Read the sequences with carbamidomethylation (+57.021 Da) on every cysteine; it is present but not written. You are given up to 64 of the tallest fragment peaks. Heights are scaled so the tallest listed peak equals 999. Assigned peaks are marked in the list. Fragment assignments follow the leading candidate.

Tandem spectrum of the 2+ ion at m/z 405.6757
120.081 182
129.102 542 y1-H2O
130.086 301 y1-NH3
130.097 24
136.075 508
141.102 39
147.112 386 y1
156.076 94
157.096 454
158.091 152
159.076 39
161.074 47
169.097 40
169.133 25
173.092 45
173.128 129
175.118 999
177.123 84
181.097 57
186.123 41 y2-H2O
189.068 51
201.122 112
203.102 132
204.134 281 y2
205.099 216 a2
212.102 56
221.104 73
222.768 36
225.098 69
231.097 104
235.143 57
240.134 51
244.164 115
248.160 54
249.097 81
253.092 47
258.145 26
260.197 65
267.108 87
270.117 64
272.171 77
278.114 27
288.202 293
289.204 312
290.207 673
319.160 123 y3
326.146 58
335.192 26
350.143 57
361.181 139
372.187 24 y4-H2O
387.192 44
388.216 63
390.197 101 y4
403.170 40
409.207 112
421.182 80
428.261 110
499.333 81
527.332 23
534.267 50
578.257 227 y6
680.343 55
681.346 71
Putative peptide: TMGMADGK
Estimated confidence: 0.99
Mods: none; Elemental formula: C31H55N9O12S2; Monoisotopic mass: 809.3412 Da; Precursor error: -5.3 ppm; Bonds covered: 5 of 7; Protein match: Deubiquitinating protein VCPIP1 (Vcpip1, Q8CDG3); Protein's organism: Mus musculus; Order taken from the database: T1-M2, G3-M4

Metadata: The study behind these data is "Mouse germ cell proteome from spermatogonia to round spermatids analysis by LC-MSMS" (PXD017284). The sample originates from Mus musculus. Conditions of this sample: material: male germ cells; fraction: fraction 1. The protease here was trypsin. Instrument used: Q Exactive HF. Fragmentation used: HCD.